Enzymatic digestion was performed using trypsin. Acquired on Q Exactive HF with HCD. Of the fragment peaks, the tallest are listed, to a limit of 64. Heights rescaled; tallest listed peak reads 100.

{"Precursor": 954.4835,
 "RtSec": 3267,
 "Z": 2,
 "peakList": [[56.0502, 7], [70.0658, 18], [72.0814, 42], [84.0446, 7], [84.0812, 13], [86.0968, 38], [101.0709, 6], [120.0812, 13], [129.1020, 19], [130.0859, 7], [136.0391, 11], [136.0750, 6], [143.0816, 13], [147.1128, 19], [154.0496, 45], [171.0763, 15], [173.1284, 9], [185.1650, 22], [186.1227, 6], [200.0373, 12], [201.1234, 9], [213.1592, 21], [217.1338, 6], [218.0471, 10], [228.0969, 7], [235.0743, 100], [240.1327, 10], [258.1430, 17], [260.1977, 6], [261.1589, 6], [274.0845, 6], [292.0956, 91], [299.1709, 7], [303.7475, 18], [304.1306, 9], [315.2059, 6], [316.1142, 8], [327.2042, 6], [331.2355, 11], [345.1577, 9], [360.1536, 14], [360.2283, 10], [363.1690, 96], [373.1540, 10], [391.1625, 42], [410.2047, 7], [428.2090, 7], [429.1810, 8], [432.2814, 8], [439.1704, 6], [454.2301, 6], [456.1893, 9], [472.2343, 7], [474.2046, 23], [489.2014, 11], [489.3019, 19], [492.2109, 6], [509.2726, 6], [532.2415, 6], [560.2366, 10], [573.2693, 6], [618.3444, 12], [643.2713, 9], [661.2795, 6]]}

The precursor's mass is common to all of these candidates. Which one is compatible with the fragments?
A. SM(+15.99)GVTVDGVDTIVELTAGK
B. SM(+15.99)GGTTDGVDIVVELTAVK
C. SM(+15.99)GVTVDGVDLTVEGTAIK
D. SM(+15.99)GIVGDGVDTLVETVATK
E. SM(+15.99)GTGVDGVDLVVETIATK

(C)
The counts of b and y ions that match are 7 for A, 3 for B, 10 for C, 3 for D and 4 for E.

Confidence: 0.99
Fragment ions: immonium V = 72.0814 | immonium E-H2O = 84.0446 | immonium K-NH3 = 84.0812 | immonium L/I = 86.0968 | y1-H2O = 129.1020 | y1-NH3 = 130.0859 | y1 = 147.1128 | b2-CH4SO = 171.0763 | int VT-CO = 173.1284 | int VT = 201.1234 | b3-CH4SO = 228.0969 | b2 = 235.0743 | int GVT-H2O = 240.1327 | int GVT = 258.1430 | y2 = 260.1977 | b3-H2O = 274.0845 | b3 = 292.0956 | int M(+15.99)GV = 304.1306 | y3 = 331.2355 | a4 = 363.1690 | b4-H2O = 373.1540 | b4 = 391.1625 | y4 = 432.2814 | b5-H2O = 474.2046 | y5 = 489.3019 | b5 = 492.2109 | b6-H2O = 573.2693 | y6 = 618.3444